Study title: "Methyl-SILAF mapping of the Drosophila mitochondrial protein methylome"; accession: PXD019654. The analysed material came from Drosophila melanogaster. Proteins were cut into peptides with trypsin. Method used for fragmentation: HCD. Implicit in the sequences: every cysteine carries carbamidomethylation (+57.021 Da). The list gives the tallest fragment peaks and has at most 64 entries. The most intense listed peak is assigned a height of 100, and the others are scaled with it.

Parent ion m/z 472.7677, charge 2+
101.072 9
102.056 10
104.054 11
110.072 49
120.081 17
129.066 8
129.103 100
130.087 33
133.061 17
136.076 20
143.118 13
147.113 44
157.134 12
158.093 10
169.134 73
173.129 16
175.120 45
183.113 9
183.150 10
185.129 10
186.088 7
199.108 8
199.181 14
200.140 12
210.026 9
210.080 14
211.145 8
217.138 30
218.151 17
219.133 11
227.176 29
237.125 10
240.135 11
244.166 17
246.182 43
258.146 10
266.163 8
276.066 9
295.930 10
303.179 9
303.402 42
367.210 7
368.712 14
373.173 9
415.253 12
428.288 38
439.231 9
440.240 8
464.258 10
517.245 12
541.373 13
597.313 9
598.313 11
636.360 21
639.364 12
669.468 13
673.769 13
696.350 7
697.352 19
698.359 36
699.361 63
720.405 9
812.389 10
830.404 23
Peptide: DCKIPLAK (prob. 99%)
Modifications: only the fixed ones | Formula: C41H73N11O12S | Theoretical neutral mass: 943.5161 Da | Share of listed intensity explained: 26% | Cleavages seen: 6 of 7 | Protein: glycerol kinase (Gk1, Q9W0U0) | Precursor neutral mass: 943.521 Da
Interpreted peaks:
147.113	y1
218.151	y2
428.288	y4
541.373	y5
669.468	y6
415.253	y7++
276.066	b2
517.245	b4
129.103	y1-H2O
130.087	y1-NH3
200.140	y2-H2O
464.258	p-NH3++